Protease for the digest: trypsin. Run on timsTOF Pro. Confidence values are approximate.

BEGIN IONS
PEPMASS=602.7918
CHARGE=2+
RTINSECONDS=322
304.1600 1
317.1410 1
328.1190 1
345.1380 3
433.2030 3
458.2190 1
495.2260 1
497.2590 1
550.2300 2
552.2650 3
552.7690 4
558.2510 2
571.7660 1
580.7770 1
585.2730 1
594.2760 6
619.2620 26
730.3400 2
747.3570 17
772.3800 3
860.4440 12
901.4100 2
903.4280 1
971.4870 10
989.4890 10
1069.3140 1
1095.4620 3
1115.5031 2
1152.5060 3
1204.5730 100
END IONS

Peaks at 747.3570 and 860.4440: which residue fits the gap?
Delta = 113.0870; match: leucine or isoleucine (L/I) (residue mass 113.0841).

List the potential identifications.
  TNELKADEER, 0.99

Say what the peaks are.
{"y2": 304.1600, "a3": 317.1410, "b3": 345.1380, "y3": 433.2030, "b4": 458.2190, "y9++": 552.2650, "precursor-NH3++": 594.2760, "y5": 619.2620, "y6-NH3": 730.3400, "y6": 747.3570, "b7": 772.3800, "y7": 860.4440, "b8": 901.4100, "y8-H2O": 971.4870, "y8": 989.4890, "precursor": 1204.5730}

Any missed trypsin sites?
The count is 1, after K5.

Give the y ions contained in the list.
y2, y3, y5, y6, y7, y8 and y9.